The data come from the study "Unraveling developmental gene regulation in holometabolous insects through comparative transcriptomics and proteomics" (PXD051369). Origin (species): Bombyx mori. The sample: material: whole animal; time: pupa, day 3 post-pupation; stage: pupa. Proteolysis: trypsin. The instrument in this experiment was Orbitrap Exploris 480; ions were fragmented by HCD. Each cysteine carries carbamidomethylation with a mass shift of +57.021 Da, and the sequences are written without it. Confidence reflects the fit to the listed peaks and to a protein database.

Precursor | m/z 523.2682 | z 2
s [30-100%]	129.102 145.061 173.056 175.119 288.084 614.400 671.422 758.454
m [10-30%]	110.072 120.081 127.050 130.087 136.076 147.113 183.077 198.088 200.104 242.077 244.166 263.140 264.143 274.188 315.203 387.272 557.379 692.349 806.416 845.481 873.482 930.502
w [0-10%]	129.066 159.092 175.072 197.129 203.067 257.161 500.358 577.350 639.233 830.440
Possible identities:
  N(+0.98)GDSGGGLIVR	almost certain
PTMs: deamidation on N1 | Elemental formula: C42H72N14O17 | Intensity explained: 60% | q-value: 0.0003 | Taxon: Bombyx mori | Precursor neutral mass: 1044.522 Da | Order not fixed by the main ion series: none
Annotation:
* 145.061 = a2
* 173.056 = b2
* 175.072 = internal DS-CO
* 175.119 = y1
* 203.067 = internal DS
* 257.161 = y2-NH3
* 274.188 = y2
* 288.084 = b3
* 387.272 = y3
* 500.358 = y4
* 557.379 = y5
* 614.400 = y6
* 671.422 = y7
* 758.454 = y8
* 873.482 = y9
* 930.502 = y10